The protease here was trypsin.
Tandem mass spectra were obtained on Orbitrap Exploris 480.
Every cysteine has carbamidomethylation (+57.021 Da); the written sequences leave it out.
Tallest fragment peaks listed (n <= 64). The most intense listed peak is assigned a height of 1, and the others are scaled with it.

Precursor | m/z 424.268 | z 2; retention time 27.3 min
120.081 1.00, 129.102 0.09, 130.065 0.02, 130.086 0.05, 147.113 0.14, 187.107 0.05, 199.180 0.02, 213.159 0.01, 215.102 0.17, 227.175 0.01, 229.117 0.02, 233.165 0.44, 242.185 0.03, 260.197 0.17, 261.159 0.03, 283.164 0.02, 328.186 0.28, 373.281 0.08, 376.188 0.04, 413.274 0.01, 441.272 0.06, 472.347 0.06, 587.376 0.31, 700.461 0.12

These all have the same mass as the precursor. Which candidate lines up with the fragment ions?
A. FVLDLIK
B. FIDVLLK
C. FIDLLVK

Option B. Tally of matched b and y ions: 4 for A, 8 for B and 6 for C.

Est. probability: 99%
What each peak is:
120.08 → immonium F
129.10 → y1-H2O
130.09 → y1-NH3
147.11 → y1
187.11 → DV-CO internal
199.18 → LL-CO internal
213.16 → VL internal
215.10 → DV internal
227.18 → LL internal
229.12 → ID internal
233.17 → a2
242.19 → y2-H2O
260.20 → y2
261.16 → b2
328.19 → IDV internal
373.28 → y3
376.19 → b3
441.27 → IDVL internal
472.35 → y4
587.38 → y5
700.46 → y6